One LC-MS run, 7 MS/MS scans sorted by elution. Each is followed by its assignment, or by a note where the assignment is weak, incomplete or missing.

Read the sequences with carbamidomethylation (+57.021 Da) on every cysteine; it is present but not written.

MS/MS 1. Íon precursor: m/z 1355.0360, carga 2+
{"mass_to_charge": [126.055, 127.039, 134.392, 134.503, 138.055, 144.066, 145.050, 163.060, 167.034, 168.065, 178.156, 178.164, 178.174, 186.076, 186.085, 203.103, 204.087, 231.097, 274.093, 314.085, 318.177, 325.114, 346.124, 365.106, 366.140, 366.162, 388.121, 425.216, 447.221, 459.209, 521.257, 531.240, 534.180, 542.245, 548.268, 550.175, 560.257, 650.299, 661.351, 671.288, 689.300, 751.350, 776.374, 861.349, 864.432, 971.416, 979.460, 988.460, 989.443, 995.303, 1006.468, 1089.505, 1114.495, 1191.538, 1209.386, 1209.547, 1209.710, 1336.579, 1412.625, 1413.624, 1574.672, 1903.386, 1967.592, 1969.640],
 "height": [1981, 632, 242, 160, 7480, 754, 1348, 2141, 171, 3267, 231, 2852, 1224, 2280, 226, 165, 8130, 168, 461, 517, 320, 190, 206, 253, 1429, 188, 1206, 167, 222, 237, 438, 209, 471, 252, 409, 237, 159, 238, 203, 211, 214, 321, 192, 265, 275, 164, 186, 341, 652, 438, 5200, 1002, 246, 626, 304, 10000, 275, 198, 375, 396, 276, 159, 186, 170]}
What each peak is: y3+ +GNK (318.177), y4+ +E (447.221), y5+ +T (548.268), y6+ +L (661.351), y7+ +D (776.374), b2+ +TE (231.097), b3+ +D (346.124), b4+ +L (459.209), b5+ +T (560.257), b6+ +E (689.300), y5-NH3+ (531.240), b5-H2O+ (542.245), b6-H2O+ (671.288), a2+ (203.103), ox HexNAc fragment (138.055), ox HexNAc fragment (144.066), ox HexNAc-2H2O (168.065), ox HexNAc-H2O (186.076), ox HexNAc (204.087), ox HexHexNAc (366.140), Y0+ (1006.468), Y1+ (1209.547), Y2+ (1412.625), Y3+ (1574.672), Y2+ M+1 (1413.624)
Possible identities:
- TEDLTEGN[+1702.5813]K [0.90]
Explained intensity: 67%
Bonds covered: 5 of 8

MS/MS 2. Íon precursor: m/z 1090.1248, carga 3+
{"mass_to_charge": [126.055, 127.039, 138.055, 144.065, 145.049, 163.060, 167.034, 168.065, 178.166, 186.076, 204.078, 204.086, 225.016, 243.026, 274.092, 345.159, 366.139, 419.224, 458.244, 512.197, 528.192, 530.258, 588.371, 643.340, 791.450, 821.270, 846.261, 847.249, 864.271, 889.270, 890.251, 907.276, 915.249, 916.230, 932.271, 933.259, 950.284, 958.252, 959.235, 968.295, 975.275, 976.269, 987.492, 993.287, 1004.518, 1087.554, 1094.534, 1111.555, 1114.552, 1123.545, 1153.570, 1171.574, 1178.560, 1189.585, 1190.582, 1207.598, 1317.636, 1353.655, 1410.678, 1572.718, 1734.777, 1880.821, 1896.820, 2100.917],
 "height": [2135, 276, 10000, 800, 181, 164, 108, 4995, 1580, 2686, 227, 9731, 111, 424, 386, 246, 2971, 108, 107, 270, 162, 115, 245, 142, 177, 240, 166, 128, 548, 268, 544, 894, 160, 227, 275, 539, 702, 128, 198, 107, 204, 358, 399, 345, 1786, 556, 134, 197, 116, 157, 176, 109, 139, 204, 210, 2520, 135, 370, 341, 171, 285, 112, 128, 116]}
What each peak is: y4+ (419.224), b3+ +NMV (345.159), b4+ +L (458.244), y5-NH3+ (530.258), y6-NH3+ (643.340), ox HexNAc fragment (138.055), ox HexNAc fragment (144.065), ox HexNAc-2H2O (168.065), ox HexNAc-H2O (186.076), ox HexNAc (204.086), ox HexHexNAc (366.139), ox HexHexNAcFuc (512.197), ox Hex2HexNAc (528.192), Y0+ (1004.518), Y1+ (1207.598), Y1+Fuc+ (1353.655), Y2+ (1410.678), Y3+ (1572.718), Y4+ (1734.777), Y5+ (1896.820)
Possible identities:
- NMVLQNGTK, glycosylated (about 2264 Da of glycan, composition uncertain) [0.90]

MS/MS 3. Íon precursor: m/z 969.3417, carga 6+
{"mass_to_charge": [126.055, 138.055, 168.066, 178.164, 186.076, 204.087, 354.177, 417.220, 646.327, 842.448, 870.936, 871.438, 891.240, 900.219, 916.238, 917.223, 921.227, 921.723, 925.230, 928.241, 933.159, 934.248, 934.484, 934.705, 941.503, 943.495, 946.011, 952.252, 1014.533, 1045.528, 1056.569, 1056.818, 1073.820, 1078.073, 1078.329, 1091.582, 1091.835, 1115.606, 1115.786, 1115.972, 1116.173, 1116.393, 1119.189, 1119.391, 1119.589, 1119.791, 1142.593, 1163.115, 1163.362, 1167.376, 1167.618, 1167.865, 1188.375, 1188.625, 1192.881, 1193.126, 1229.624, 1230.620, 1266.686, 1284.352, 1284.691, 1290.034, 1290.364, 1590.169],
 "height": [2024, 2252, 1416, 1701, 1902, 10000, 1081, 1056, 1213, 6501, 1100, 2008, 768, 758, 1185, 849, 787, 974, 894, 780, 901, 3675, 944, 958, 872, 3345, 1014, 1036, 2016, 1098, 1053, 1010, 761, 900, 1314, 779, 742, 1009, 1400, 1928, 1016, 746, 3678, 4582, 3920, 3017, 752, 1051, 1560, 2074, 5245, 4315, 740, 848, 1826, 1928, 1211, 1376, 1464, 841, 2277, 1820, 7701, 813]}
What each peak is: none
Possible identities: no peptide assigned

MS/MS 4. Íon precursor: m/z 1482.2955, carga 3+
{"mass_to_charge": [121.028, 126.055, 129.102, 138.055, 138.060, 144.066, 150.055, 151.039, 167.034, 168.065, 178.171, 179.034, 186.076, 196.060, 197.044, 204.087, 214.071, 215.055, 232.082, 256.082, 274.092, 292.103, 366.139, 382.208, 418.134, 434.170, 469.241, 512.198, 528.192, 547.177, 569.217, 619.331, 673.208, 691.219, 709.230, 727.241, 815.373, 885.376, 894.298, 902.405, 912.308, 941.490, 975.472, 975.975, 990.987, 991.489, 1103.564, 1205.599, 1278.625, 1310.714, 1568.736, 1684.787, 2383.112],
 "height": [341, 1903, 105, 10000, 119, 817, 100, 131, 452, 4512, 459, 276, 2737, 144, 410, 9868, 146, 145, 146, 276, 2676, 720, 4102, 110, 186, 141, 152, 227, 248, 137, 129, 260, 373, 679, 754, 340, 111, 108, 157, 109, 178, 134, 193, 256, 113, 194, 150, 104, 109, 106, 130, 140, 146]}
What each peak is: none
Possible identities: no peptide assigned

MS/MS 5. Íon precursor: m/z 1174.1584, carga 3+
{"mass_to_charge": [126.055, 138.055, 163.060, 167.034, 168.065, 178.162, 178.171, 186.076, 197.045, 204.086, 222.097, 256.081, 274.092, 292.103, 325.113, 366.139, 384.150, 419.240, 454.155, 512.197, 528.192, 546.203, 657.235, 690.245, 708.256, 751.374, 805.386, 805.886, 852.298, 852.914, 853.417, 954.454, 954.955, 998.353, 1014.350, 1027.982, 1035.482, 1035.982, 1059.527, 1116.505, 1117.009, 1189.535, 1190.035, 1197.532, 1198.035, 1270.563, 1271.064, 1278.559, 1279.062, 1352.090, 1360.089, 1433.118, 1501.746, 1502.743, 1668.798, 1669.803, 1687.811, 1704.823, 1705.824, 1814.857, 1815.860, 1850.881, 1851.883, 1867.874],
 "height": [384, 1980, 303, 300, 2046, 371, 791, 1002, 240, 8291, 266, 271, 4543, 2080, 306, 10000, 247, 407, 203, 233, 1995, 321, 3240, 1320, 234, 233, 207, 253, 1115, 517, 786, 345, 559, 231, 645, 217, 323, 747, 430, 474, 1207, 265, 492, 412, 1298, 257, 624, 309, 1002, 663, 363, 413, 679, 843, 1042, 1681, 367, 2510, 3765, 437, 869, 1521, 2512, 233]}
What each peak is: none
Possible identities: no reliable match

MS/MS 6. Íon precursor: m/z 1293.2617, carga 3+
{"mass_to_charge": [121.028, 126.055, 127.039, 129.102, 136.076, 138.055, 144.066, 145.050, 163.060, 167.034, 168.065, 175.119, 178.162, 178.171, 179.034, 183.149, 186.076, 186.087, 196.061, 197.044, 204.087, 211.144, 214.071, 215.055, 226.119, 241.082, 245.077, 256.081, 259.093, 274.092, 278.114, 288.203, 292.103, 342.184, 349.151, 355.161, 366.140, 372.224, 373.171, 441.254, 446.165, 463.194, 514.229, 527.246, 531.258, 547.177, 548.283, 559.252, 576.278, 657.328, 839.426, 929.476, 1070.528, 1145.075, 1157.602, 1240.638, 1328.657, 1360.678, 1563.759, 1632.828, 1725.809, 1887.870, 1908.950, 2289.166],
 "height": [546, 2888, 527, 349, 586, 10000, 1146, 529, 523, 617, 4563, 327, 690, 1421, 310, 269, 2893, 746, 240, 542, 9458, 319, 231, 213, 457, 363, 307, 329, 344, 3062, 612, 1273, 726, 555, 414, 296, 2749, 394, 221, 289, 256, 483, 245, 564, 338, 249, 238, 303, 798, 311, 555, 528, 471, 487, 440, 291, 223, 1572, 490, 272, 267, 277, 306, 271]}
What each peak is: none
Possible identities: no confident match

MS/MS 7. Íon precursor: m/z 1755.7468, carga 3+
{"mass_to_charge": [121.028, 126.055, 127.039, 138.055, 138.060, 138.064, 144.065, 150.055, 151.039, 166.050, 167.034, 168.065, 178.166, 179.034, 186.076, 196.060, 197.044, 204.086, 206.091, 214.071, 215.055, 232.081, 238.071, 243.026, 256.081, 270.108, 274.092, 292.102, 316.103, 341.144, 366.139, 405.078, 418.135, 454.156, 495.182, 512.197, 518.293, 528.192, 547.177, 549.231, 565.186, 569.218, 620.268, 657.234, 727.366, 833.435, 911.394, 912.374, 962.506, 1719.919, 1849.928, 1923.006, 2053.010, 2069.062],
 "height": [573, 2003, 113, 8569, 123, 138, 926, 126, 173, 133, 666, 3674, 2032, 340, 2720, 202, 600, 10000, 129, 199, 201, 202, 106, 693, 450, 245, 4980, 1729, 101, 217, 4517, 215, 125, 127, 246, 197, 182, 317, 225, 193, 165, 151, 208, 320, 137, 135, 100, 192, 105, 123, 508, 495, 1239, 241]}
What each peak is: none
Possible identities: unassigned

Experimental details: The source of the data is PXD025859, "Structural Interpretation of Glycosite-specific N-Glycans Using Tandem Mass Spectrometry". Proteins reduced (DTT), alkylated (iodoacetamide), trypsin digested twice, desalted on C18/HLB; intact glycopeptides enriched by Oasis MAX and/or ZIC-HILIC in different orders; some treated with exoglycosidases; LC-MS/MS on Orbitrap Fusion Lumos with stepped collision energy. Experimental condition: organism: Mus musculus; material: brain; treatment: untreated; extract: C18 desalting, MAX then HILIC glycopeptide enrichment. The digesting enzyme was trypsin. Spectra from Orbitrap Fusion Lumos, fragmentation method HCD.